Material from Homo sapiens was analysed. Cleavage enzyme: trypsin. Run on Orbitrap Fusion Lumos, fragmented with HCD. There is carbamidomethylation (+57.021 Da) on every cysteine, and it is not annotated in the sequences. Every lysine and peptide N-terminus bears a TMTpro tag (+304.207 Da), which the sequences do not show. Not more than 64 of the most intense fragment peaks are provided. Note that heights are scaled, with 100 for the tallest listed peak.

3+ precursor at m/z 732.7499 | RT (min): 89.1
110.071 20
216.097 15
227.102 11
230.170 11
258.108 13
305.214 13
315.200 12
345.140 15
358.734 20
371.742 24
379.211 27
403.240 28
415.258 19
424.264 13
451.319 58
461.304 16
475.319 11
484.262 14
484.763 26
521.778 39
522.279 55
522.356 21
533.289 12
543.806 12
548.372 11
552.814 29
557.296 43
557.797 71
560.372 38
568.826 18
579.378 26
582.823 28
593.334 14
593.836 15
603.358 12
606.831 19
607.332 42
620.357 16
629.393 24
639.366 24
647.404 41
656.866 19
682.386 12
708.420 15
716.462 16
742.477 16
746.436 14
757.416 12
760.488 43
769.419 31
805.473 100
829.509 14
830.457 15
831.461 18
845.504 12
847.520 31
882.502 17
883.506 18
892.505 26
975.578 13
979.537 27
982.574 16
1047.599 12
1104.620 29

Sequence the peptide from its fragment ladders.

For the precursor at m/z 732.7499 in charge state 3+, the neutral mass is 2195.228 Da.

y ions in order from the C-terminus, measured from water plus a proton (19.018):
y1 451.319: +432.301 = K(+304.21)
y2 579.378: +128.059 = Q
y3 708.420: +129.042 = E
y4 805.473: +97.053 = P
y5 892.505: +87.032 = S
y6 979.537: +87.032 = S
End of the y ladder to MH+: 1216.70 = residues not identified by this step

b series, N-terminal end first, starting from the mass of a proton (1.007):
b(n) 461.304: +460.297 = perhaps R, or G + V, after taking off the terminal +304.21 (order unknown)
b(n) 560.372: +99.068 = V
b(n) 647.404: +87.032 = S
b(n) 760.488: +113.084 = L/I
b(n) 847.520: +87.032 = S
b(n) 975.578: +128.058 = Q
b(n) 1104.620: +129.042 = E

b 1104.620 plus y 979.537 differs from the neutral mass plus two protons by 113.09 = L/I

Putting the steps together: (460.297 Da)VSLSQELSSPEQK. This is not a full sequence. Read L as L or I.

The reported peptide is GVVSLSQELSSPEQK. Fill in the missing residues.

(tmtpro)-GV weighs 460.297, for the gap of 460.297.
Peptide mass: 2195.229 Da (calculated).

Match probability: 99%
Fragment annotation:
y1	451.319
y2	579.378
y3	708.420
y4	805.473
y4 2+	403.240
y5	892.505
y6	979.537
b2	461.304
b3	560.372
b4	647.404
b5	760.488
b6	847.520
b7	975.578
b8	1104.620
b4-H2O	629.393
b5-H2O	742.477
b6-H2O	829.509
internal SQE	345.140
intact tag	305.214